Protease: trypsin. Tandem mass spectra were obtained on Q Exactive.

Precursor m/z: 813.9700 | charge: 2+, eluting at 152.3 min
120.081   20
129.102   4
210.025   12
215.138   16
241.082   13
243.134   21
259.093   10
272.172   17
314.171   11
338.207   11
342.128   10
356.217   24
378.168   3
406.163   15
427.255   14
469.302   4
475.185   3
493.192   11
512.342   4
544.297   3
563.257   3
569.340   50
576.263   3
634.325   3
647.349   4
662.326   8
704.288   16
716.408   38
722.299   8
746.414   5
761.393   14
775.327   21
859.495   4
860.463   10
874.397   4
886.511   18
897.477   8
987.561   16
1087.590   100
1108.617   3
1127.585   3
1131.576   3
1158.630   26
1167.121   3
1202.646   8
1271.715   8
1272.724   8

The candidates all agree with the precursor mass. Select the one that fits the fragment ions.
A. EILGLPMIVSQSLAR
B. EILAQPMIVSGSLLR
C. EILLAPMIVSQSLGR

Option C, EILLAPMIVSQSLGR. Looking at matched b and y ions, we get 3 for A, 4 for B and 10 for C.

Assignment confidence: 0.99
Interpreted peaks: 215.138 (a2), 243.134 (b2), 338.207 (b3-H2O), 356.217 (b3), 469.302 (b4), 544.297 (y10^2), 647.349 (y6), 746.414 (y7), 859.495 (y8), 1087.590 (y10), 1158.630 (y11), 1271.715 (y12), 1272.724 (y12 13C)